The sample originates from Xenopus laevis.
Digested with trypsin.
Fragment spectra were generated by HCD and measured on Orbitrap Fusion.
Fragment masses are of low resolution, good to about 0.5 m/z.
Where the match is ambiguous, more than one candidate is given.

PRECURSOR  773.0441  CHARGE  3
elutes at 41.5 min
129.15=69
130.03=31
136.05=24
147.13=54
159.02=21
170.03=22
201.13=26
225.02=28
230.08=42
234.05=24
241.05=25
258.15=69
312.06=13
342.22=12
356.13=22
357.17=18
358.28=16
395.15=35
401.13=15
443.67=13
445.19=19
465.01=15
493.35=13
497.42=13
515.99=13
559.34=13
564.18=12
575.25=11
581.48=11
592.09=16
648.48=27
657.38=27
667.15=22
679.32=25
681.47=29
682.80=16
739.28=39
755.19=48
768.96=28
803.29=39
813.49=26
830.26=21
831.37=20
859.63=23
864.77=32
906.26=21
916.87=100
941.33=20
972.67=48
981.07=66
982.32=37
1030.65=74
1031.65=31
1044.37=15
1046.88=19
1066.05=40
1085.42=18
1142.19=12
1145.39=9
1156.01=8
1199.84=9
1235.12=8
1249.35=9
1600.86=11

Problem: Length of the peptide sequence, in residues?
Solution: Residues: 22.

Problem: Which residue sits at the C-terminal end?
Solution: That is lysine (K).

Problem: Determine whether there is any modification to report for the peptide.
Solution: None.

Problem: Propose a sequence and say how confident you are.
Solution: WAVQNLEDGARGNGAVSQTESK [0.99]

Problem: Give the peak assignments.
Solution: 147.13 y_1+; 234.05 y_2+; 592.09 y_5+; 679.32 y_6+; 906.26 y_9+; 681.47 y_14++; 739.28 y_15++; 803.29 y_16++; 916.87 y_18++; 981.07 y_19++; 1030.65 y_20++; 1066.05 y_21++; 258.15 b_2+; 129.15 y_1-H2O+; 575.25 y_5-NH3+; 230.08 a_2+; 813.49 a_7+; 159.02 W immonium

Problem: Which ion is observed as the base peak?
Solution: At m/z 916.87 the ion is y_18++, which denotes the last 18 residues (NLEDGARGNGAVSQTESK), charge 2+.